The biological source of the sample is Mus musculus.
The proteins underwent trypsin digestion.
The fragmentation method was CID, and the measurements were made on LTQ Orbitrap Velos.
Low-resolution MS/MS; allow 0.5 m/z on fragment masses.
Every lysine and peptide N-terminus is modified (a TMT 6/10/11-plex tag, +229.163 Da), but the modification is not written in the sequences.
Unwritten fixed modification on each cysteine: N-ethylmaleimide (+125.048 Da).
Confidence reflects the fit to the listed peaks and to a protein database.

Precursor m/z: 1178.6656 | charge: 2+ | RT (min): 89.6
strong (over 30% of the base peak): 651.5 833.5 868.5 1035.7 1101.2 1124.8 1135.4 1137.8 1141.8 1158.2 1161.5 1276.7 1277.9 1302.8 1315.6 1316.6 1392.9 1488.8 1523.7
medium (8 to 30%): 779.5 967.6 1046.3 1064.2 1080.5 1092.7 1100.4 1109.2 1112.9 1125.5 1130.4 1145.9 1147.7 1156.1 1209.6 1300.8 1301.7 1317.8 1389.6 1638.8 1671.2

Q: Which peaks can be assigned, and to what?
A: {"868.5": "y5", "967.6": "y6 +V", "1209.6": "y8 +EI", "1523.7": "y10 +WQ", "1638.8": "y11 +D", "833.5": "b3 +MKD", "1147.7": "b5 +WQ", "1276.7": "b6 +E", "1488.8": "b8 +IV"}

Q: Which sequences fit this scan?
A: MKDWQEIVSLYEK (confidence 99%)

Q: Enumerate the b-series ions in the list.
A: b3, b5, b6 and b8.

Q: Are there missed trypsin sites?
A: 1, on the C-terminal side of K2.

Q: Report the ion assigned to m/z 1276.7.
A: The peak at m/z 1276.7 is the ion b6, which here means the first 6 residues (MKDWQE), charge 1+.